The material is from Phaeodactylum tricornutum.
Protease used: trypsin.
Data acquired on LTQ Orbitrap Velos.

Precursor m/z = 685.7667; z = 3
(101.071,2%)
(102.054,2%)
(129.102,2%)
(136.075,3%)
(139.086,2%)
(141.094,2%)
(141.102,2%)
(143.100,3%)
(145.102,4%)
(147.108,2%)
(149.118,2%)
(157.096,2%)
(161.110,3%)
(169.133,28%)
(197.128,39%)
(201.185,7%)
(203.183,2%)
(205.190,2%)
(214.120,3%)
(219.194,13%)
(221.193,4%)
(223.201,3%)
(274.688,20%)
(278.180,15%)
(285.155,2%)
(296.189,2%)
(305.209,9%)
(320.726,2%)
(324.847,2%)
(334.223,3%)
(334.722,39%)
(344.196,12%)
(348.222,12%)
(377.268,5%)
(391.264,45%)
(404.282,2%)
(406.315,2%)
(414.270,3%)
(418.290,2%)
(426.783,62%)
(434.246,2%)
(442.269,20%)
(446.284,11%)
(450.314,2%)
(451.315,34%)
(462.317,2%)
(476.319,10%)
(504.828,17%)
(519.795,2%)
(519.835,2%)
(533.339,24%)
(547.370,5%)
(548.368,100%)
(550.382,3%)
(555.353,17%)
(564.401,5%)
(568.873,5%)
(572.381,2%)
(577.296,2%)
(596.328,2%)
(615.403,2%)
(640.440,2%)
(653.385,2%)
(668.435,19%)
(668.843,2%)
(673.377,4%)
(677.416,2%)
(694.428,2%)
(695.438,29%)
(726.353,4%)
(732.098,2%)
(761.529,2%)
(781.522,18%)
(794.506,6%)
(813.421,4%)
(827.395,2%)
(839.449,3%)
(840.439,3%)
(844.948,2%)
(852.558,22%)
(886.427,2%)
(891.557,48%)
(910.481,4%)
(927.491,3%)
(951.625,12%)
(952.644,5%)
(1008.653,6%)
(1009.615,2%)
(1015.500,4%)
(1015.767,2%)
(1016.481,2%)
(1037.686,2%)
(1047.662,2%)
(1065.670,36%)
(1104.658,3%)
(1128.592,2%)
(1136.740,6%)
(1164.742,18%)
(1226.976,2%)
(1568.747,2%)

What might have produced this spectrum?
(+304.21)-HILIAVGGVPVFPK(+304.21), 99%

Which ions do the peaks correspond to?
548.368: y2; 426.783: b5++; 891.557: y5; 391.264: b4++; 197.128: int VP; 334.722: b3++; 1065.670: b8; 451.315: y1; 695.438: y3; 169.133: int VP-CO; 533.339: b8++; 852.558: b5; 274.688: y2++; 442.269: b1; 668.435: b3; 781.522: b4; 1164.742: b9; 504.828: b7++; 555.353: b2; 278.180: b2++; 348.222: y3++; 951.625: b6; 344.196: int PVF; 446.284: y5++; 476.319: b6++; 305.209: whole tag; 1136.740: a9; 794.506: y4; 1008.653: b7; 214.120: int VGG; 1104.658: y8; 414.270: a1; 157.096: int VG; 129.102: int VG-CO; 640.440: a3; 694.428: y11++; 285.155: int AVGG

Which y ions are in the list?
y1, y2, y3, y4, y5, y8 and y11.

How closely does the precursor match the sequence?
Theory gives m/z 685.7695; the error is then -4.0 ppm.

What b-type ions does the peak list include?
b1, b2, b3, b4, b5, b6, b7, b8 and b9.